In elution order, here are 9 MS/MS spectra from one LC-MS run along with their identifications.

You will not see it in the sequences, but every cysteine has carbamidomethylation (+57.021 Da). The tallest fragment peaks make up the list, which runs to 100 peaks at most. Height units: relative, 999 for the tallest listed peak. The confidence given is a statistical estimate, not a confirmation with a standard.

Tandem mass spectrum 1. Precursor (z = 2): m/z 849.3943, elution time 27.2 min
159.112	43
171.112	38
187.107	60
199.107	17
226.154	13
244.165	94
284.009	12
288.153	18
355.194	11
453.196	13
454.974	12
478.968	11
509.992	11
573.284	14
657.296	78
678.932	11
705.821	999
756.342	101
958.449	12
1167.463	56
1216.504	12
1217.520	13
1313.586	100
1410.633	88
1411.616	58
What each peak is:
- 244.165: y2
- 573.284: y5
- 958.449: y8
- 1313.586: y11
- 657.296: y11²⁺
- 1410.633: y12
- 705.821: y12²⁺
- 756.342: y13²⁺
- 187.107: b2
- 288.153: b3
- 226.154: y2-H2O
- 355.194: y3-H2O
- 159.112: a2
- 171.112: internal TP-CO
- 199.107: internal TP
- 453.196: internal PPEE
Call: SVTPPEEQQEAEEPK [good, 90%]
Formula: C71H112N18O30; Error: -3.0 ppm; Backbone bonds with an ion: 6 of 14

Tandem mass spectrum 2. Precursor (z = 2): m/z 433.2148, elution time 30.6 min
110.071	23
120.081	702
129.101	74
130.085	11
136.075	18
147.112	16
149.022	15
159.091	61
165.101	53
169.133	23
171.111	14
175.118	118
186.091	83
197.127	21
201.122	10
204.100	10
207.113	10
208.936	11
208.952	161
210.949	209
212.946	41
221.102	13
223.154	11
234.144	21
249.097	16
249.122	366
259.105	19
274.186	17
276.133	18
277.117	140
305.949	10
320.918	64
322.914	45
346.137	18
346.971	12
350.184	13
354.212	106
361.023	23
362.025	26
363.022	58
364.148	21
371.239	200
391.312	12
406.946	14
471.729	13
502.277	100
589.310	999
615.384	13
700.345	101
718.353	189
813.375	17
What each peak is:
- 175.118: y1
- 274.186: y2
- 371.239: y3
- 502.277: y4
- 589.310: y5
- 718.353: y6
- 277.117: b2
- 364.148: b3
- 354.212: y3-NH3
- 700.345: y6-H2O
- 259.105: b2-H2O
- 346.137: b3-H2O
- 249.122: a2
- 169.133: internal PV-CO
- 197.127: internal PV
- 120.081: imm F
Call: FQ[Deamidated]SMPVR [firm, 99%]
Formula: C38H60N10O11S; Error: -1.5 ppm; Backbone bonds with an ion: 6 of 6

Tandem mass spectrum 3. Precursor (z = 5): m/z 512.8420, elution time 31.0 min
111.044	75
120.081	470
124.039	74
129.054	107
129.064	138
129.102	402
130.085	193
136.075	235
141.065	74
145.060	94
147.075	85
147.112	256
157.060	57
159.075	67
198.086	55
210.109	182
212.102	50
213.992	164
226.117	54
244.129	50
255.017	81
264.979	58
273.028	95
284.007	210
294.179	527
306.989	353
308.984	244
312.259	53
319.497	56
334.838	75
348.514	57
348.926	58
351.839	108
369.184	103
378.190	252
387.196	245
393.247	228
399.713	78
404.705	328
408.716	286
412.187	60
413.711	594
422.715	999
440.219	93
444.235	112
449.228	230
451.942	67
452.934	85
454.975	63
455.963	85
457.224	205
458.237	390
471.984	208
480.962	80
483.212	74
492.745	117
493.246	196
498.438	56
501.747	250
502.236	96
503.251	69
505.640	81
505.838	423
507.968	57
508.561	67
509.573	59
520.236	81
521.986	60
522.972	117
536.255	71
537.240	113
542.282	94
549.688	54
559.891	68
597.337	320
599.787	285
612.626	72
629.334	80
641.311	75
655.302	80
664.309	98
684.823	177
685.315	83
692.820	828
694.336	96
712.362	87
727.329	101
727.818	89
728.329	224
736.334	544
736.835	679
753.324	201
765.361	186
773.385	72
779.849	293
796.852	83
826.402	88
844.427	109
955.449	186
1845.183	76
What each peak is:
- 147.112: y1
- 294.179: y2
- 393.247: y3
- 597.337: y5
- 712.362: y6
- 826.402: y7
- 413.711: y7²⁺
- 955.449: y8
- 542.282: y9²⁺
- 599.787: y10²⁺
- 664.309: y11²⁺
- 692.820: y12²⁺
- 736.334: y13²⁺
- 779.849: y14²⁺
- 520.236: y14³⁺
- 629.334: b6
- 773.385: b8
- 387.196: b8²⁺
- 844.427: b9
- 422.715: b9²⁺
- 458.237: b10²⁺
- 501.747: b11²⁺
- 334.838: b11³⁺
- 129.102: y1-H2O
- 130.085: y1-NH3
- 404.705: y7-H2O²⁺
- 727.329: y13-H2O²⁺
- 727.818: y13-NH3²⁺
- 378.190: b8-H2O²⁺
- 449.228: b10-H2O²⁺
- 492.745: b11-H2O²⁺
- 536.255: b12-H2O²⁺
- 129.064: internal AG
- 141.065: internal AS-H2O
- 145.060: internal GS
- 159.075: internal AS
- 244.129: internal DK
- 120.081: imm F
- 736.835: y13²⁺ M+1
Call: RKSEAGSGAASSSGEDKENDGFVFK [firm, 99%]
Formula: C106H166N32O42; Error: -3.9 ppm; Backbone bonds with an ion: 17 of 24

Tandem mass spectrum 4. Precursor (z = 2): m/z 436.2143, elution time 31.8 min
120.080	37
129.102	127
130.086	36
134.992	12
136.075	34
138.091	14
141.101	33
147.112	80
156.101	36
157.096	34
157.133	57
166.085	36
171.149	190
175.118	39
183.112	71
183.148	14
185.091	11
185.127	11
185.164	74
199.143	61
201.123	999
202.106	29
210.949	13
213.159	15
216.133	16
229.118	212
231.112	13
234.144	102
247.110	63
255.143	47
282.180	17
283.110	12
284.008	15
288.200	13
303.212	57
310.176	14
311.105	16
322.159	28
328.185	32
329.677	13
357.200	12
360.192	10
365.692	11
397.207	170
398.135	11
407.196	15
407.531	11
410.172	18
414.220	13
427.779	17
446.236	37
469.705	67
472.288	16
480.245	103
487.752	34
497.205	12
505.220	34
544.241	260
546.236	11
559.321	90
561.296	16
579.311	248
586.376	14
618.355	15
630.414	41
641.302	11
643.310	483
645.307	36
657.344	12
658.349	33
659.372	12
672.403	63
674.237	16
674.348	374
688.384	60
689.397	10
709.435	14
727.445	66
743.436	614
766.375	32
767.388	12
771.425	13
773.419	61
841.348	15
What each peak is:
- 147.112: y1
- 234.144: y2
- 397.207: y3
- 544.241: y4
- 643.310: y5
- 322.159: y5²⁺
- 229.118: b2
- 328.185: b3
- 129.102: y1-H2O
- 130.086: y1-NH3
- 216.133: y2-H2O
- 480.245: y4-CH4SO
- 579.311: y5-CH4SO
- 310.176: b3-H2O
- 201.123: a2
- 185.164: internal LV-CO
- 213.159: internal LV
- 247.110: internal VM[Oxidation]
- 283.110: internal M[Oxidation]Y-CO
- 311.105: internal M[Oxidation]Y
- 360.192: internal LVM[Oxidation]
- 398.135: internal M[Oxidation]YS
- 410.172: internal VM[Oxidation]Y
- 497.205: internal VM[Oxidation]YS
- 136.075: imm Y
Call: DLVM[Oxidation]YSK [firm, 99%]
Formula: C38H62N8O13S; Error: -1.9 ppm; Backbone bonds with an ion: 5 of 6

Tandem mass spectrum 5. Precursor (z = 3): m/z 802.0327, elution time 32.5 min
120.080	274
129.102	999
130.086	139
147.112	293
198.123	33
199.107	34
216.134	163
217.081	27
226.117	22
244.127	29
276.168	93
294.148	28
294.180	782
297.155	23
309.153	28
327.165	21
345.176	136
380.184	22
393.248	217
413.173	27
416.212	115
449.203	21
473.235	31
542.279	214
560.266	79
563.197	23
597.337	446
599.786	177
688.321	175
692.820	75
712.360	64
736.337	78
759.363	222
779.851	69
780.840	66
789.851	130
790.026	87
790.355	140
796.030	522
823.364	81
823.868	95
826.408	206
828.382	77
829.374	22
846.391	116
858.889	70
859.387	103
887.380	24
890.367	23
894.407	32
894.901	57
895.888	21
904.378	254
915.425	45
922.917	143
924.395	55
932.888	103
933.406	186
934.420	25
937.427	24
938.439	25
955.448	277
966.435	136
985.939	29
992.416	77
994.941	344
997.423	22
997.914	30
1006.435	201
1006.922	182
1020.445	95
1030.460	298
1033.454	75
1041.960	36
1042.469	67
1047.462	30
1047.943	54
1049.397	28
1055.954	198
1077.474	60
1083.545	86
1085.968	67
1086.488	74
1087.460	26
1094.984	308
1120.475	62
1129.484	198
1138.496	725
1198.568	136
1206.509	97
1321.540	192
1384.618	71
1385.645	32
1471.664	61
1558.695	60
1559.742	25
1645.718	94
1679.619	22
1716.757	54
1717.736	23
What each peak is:
- 147.112: y1
- 294.180: y2
- 393.248: y3
- 597.337: y5
- 712.360: y6
- 826.408: y7
- 955.448: y8
- 1083.545: y9
- 542.279: y9²⁺
- 1198.568: y10
- 599.786: y10²⁺
- 1384.618: y12
- 692.820: y12²⁺
- 1471.664: y13
- 736.337: y13²⁺
- 1558.695: y14
- 779.851: y14²⁺
- 1645.718: y15
- 823.364: y15²⁺
- 1716.757: y16
- 858.889: y16²⁺
- 894.407: y17²⁺
- 922.917: y18²⁺
- 966.435: y19²⁺
- 994.941: y20²⁺
- 1030.460: y21²⁺
- 1094.984: y22²⁺
- 1138.496: y23²⁺
- 216.134: b2
- 345.176: b3
- 416.212: b4
- 473.235: b5
- 560.266: b6
- 688.321: b8
- 759.363: b9
- 380.184: b9²⁺
- 846.391: b10
- 1020.445: b12
- 1077.474: b13
- 1206.509: b14
- 1321.540: b15
- 789.851: b17²⁺
- 904.378: b19²⁺
- 932.888: b20²⁺
- 1006.435: b21²⁺
- 1055.954: b22²⁺
- 1129.484: b23²⁺
- 129.102: y1-H2O
- 130.086: y1-NH3
- 276.168: y2-H2O
- 937.427: y8-H2O
- 985.939: y20-H2O²⁺
- 1085.968: y22-H2O²⁺
- 198.123: b2-H2O
- 199.107: b2-NH3
- 327.165: b3-H2O
- 828.382: b10-H2O
- 829.374: b10-NH3
- 915.425: b11-H2O
- 780.840: b17-H2O²⁺
- 997.423: b21-H2O²⁺
- 997.914: b21-NH3²⁺
- 1120.475: b23-H2O²⁺
- 796.030: precursor-H2O³⁺
- 217.081: internal SE
- 244.127: internal DK
- 120.080: imm F
- 790.355: b17²⁺ M+1
- 823.868: y15²⁺ M+1
- 859.387: y16²⁺ M+1
- 894.901: y17²⁺ M+1
- 938.439: y8-H2O M+1
Call: KSEAGSGAASSSGEDKENDGFVFK [firm, 99%]
Formula: C100H154N28O41; Error: -2.6 ppm; Backbone bonds with an ion: 23 of 23

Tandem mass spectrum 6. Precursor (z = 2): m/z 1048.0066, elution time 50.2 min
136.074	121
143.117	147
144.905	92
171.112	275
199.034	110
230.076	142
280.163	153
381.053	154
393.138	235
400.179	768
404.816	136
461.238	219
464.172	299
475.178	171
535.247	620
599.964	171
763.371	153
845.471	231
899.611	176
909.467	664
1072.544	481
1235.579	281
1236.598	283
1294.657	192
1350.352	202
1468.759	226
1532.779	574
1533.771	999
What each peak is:
- 909.467: y7
- 1072.544: y8
- 1235.579: y9
- 1532.779: y12
- 171.112: b2
- 400.179: b4
- 845.471: y7-CH4SO
- 1468.759: y12-CH4SO
- 143.117: a2
- 393.138: internal NDY
- 461.238: internal YPSL
- 136.074: imm Y
- 1533.771: y12 M+1
Call: AVNDYPSLYYPEM[Oxidation]YILK [good, 90%]
Formula: C99H143N19O29S; Error: -1.6 ppm; Backbone bonds with an ion: 6 of 16

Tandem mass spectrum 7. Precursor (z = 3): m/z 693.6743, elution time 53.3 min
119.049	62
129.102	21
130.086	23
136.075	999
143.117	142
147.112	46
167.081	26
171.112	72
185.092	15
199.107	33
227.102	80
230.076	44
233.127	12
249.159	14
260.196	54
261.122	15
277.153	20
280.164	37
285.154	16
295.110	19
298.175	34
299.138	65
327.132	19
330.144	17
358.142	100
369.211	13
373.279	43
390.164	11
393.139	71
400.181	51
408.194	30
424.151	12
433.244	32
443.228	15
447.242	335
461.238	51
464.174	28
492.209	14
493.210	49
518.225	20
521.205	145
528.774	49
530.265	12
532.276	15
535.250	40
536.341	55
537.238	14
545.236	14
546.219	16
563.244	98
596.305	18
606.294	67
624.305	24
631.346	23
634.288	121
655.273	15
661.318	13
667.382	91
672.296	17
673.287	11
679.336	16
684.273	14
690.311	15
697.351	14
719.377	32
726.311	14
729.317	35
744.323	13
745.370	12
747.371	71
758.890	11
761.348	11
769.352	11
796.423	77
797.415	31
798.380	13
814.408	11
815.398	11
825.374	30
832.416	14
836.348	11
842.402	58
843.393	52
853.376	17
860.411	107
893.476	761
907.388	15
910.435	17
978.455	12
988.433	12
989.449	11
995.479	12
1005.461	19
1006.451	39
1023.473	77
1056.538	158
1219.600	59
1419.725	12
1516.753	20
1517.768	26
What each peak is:
- 147.112: y1
- 260.196: y2
- 373.279: y3
- 536.341: y4
- 667.382: y5
- 796.423: y6
- 893.476: y7
- 447.242: y7²⁺
- 1056.538: y8
- 528.774: y8²⁺
- 1219.600: y9
- 1419.725: y11
- 758.890: y12²⁺
- 171.112: b2
- 285.154: b3
- 400.181: b4
- 563.244: b5
- 860.411: b8
- 1023.473: b9
- 129.102: y1-H2O
- 130.086: y1-NH3
- 995.479: y16-H2O²⁺
- 545.236: b5-H2O
- 546.219: b5-NH3
- 729.317: b7-H2O
- 842.402: b8-H2O
- 1005.461: b9-H2O
- 1006.451: b9-NH3
- 143.117: a2
- 535.250: a5
- 832.416: a8
- 167.081: internal PS-H2O
- 185.092: internal PS
- 199.107: internal PE-CO
- 227.102: internal PE
- 230.076: internal ND
- 233.127: internal YP-CO
- 249.159: internal LY-CO
- 261.122: internal YP
- 277.153: internal LY
- 280.164: internal PSL-H2O
- 295.110: internal MY
- 298.175: internal PSL
- 299.138: internal YY-CO
- 327.132: internal YY
- 358.142: internal PEM
- 390.164: internal YPE
- 393.139: internal NDY
- 408.194: internal MYI
- 424.151: internal EMY
- 461.238: internal YPSL
- 492.209: internal VNDY
- 521.205: internal YPEM
- 537.238: internal EMYI
- 634.288: internal PEMYI
- 747.371: internal PEMYIL
- 136.075: imm Y
Call: AVNDYPSLYYPEMYILK [firm, 99%]
Formula: C99H143N19O28S; Error: -2.9 ppm; Backbone bonds with an ion: 14 of 16

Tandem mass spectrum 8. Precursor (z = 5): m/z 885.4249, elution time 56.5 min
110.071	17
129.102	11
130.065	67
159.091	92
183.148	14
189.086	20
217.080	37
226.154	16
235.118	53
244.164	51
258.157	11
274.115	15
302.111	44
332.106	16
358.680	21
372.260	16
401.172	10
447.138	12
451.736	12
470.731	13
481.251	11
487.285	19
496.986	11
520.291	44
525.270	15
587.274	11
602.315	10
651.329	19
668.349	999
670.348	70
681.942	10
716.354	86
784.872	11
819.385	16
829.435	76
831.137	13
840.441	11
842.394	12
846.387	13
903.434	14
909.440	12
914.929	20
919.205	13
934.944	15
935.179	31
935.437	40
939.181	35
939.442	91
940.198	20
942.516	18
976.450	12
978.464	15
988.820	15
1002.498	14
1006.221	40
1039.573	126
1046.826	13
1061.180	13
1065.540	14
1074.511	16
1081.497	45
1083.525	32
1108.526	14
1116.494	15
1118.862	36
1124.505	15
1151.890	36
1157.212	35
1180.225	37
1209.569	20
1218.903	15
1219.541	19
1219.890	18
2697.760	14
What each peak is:
- 244.164: y2
- 372.260: y3
- 487.285: y4
- 602.315: y5
- 716.354: y6
- 358.680: y6²⁺
- 829.435: y7
- 942.516: y8
- 1039.573: y9
- 520.291: y9²⁺
- 935.437: b7
- 129.102: y1-H2O
- 226.154: y2-H2O
- 332.106: internal SED
- 481.251: internal PHFV
- 110.071: imm H
- 159.091: imm W
Call: [Acetyl]-PLWDPHFVSCEVIDWVSEDDQLYHITCPILNDDKPK [good, 90%]
Formula: C200H292N48O62S2; Error: +6.1 ppm; Backbone bonds with an ion: 9 of 35

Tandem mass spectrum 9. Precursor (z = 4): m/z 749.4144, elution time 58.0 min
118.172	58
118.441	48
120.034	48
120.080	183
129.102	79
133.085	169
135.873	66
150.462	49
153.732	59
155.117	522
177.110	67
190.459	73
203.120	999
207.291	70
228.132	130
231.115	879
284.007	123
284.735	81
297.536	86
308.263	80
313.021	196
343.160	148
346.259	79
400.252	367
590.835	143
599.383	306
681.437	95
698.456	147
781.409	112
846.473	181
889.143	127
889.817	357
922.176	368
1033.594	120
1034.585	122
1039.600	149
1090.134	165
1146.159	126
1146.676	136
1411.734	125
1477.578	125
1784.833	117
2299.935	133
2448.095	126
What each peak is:
- 400.252: y4
- 599.383: y6
- 698.456: y7
- 1033.594: y10
- 590.835: y11²⁺
- 1146.159: y22²⁺
- 846.473: y24³⁺
- 889.143: y25³⁺
- 922.176: y26³⁺
- 231.115: b2
- 129.102: y1-H2O
- 203.120: a2
- 228.132: internal VQ
- 343.160: internal VQD
- 120.080: imm F
Call: VMVQDMLTGIEKLVSVAFSTFVAKPVGK [good, 90%]
Formula: C137H228N32O38S2; Error: -1.6 ppm; Backbone bonds with an ion: 9 of 27

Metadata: Material from Homo sapiens was analysed. The protease here was trypsin. Peptide fragmentation: HCD.